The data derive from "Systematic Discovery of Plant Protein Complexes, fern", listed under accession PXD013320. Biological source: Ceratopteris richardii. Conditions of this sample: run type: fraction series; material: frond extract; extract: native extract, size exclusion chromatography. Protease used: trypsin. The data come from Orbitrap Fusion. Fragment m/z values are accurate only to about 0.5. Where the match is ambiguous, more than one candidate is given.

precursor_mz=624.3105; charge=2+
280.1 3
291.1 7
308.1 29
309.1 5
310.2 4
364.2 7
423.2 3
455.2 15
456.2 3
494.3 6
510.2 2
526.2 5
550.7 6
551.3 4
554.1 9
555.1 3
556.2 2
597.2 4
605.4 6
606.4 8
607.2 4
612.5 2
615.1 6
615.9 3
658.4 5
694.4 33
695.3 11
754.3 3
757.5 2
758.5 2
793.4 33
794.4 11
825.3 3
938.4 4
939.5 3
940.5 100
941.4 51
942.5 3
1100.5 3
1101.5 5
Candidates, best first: {"FC(+57.02)FVAEALYK": "secure"}
Mods: carbamidomethylation on C2
Chemical formula: C60H86N12O15S
Error: +0.7 ppm
Backbone bonds with an ion: 8 of 9
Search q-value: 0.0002
Observed mass: 1246.606 Da
Matched peaks:
940.5,y8
941.4,y8 isotope
793.4,y7
694.4,y6
308.1,b2
455.2,b3
794.4,y7 isotope
695.3,y6 isotope
554.1,b4
291.1,b2-NH3
494.3,y4
550.7,y9++
605.4,y5-H2O
526.2,a4
1101.5,b9
310.2,y2
938.4,b8
754.3,b6
1100.5,y9
456.2,b3 isotope
423.2,y3
280.1,a2
939.5,b8 isotope
825.3,b7
555.1,b4 isotope